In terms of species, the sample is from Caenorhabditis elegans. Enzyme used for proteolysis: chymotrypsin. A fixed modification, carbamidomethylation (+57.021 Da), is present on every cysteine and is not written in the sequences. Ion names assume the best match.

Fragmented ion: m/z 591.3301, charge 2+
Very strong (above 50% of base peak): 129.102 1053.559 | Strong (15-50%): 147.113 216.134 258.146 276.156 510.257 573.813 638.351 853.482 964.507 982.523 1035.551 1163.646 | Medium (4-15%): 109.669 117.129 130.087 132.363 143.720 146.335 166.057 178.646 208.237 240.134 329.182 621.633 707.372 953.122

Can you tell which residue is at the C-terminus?
The residue is lysine (K).

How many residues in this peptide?
10 residues in total.

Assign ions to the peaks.
129.10 y1-H2O | 130.09 y1-NH3 | 147.11 y1 | 216.13 SK internal | 258.15 y2-H2O | 276.16 y2 | 329.18 b3 | 510.26 y4 | 638.35 y5 | 853.48 y7 | 964.51 y8-H2O | 982.52 y8 | 1035.55 b9 | 1053.56 y9

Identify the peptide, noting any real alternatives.
#1 KAESKKSFEK	confident, 99%

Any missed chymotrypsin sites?
1, located after F8.

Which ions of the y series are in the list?
y1, y2, y4, y5, y7, y8 and y9.

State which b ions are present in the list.
b3 and b9.

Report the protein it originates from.
Synaptonemal complex protein 4 (syp-4, Q9N5K3), residues 207 to 216.